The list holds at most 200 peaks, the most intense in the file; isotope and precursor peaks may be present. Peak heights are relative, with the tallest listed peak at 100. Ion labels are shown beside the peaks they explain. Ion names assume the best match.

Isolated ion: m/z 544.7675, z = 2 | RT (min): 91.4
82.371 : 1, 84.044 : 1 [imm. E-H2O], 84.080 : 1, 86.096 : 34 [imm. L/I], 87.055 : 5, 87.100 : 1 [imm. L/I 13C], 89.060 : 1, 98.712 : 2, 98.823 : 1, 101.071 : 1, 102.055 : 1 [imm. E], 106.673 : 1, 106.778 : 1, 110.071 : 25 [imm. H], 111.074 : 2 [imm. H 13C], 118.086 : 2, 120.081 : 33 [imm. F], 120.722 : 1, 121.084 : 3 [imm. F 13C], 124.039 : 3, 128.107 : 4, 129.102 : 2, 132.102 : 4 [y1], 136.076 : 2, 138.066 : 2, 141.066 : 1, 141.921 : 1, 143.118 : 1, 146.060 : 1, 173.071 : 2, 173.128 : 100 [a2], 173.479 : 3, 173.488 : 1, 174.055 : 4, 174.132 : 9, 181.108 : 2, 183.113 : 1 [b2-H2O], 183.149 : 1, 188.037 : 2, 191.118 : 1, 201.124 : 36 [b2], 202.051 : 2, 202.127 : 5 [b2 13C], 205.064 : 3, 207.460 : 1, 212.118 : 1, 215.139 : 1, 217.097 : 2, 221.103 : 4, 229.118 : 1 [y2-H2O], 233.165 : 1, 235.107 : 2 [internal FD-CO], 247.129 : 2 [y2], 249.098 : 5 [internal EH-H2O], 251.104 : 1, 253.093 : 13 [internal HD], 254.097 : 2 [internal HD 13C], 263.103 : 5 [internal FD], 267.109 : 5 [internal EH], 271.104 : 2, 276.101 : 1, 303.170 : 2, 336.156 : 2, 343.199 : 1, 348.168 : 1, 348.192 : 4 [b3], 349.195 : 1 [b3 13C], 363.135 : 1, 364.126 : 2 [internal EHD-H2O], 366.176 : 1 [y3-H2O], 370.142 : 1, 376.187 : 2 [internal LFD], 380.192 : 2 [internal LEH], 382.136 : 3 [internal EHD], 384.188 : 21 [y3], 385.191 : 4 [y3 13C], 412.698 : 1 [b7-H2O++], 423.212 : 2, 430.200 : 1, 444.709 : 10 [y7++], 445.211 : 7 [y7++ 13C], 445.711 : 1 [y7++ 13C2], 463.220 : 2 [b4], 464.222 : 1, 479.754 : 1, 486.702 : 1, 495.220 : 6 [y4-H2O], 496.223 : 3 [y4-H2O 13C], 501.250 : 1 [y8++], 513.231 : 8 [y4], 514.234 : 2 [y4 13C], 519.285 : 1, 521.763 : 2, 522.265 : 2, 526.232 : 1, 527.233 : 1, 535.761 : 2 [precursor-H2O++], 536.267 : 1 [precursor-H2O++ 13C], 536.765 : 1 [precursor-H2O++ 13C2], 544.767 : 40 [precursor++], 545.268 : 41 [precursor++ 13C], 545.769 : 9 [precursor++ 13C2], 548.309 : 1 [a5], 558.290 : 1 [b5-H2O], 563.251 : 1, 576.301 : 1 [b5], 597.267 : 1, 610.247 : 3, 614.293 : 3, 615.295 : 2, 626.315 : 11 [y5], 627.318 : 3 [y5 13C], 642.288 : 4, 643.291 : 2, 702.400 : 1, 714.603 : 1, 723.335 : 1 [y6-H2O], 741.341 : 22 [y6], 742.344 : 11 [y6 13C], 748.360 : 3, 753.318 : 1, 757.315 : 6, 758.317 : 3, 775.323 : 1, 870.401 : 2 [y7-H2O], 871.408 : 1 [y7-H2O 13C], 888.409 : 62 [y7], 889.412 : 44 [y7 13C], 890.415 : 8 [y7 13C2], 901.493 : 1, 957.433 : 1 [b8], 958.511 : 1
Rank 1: SLFDLEHDL [99%]
Error: +1.7 ppm | Matched intensity: 83% | Protein match: Histone acetyltransferase p300 (EP300, Q09472) | Position in protein: 35-43 | Species: Homo sapiens | Stretches of unproven order: none

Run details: The material is from Homo sapiens. Conditions of this sample: run type: fraction series; strain: SK-N-MC expressing HLA-A*02:01; material: cells; health: Ewing sarcoma; treatment: interferon gamma; dose: 100 IU/mL; time: 24 h; extract: HLA class I peptides (bb7.2 immunoprecipitation); fraction: 2. Digestion protocol: none (no protease). Peptides were fragmented with HCD and the spectra were recorded on Orbitrap Fusion.